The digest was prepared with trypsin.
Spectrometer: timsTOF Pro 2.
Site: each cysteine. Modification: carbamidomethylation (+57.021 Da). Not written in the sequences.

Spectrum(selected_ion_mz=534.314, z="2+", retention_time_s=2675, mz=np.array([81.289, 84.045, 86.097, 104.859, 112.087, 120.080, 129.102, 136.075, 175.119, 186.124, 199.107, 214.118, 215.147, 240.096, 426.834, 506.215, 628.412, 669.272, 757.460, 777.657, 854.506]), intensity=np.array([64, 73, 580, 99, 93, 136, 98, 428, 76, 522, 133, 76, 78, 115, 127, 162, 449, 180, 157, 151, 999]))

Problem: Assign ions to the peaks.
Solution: 175.119 [y1], 628.412 [y5], 757.460 [y6], 854.506 [y7], 214.118 [b2], 186.124 [a2], 84.045 [immonium E-H2O], 86.097 [immonium L/I], 112.087 [immonium R-NH3]

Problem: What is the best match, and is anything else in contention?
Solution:
- NVPELIVQR (very strong)

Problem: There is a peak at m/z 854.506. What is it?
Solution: Assignment for m/z 854.506: y7, i.e. the last 7 residues (PELIVQR), charge 1+.